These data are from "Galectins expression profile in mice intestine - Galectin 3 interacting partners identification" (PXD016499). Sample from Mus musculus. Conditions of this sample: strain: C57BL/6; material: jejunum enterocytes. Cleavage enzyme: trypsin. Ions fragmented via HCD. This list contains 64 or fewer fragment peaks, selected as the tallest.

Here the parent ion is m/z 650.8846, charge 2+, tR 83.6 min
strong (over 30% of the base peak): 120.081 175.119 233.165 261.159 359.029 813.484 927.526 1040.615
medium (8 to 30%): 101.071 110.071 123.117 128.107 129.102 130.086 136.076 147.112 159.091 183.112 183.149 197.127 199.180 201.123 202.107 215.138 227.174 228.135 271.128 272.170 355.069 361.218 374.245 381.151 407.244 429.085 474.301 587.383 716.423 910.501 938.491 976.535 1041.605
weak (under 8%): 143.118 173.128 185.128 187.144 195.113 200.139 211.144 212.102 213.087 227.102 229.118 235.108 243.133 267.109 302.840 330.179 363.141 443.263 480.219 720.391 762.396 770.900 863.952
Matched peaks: y1 at 175.119 | y3 at 361.218 | y4 at 474.301 | y5 at 587.383 | y6 at 716.423 | y7 at 813.484 | y7^2 at 407.244 | y8 at 927.526 | y9 at 1040.615 | b2 at 261.159 | b3 at 374.245 | y8-NH3 at 910.501 | a2 at 233.165 | internal LI-CO at 199.180 | internal IN-CO at 200.139 | internal NP at 212.102 | internal EL-CO at 215.138 | internal PE at 227.102 | internal LI at 227.174 | internal IN at 228.135 | internal EL at 243.133 | Imm-F at 120.081
Ranked matches:
* FLINPELIVSR: 99%
Elemental formula: C61H101N15O16 | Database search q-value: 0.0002 | Organism: Mus musculus | Precursor neutral mass: 1299.755 Da | Residues the ladder does not order: F1-L2, V9-S10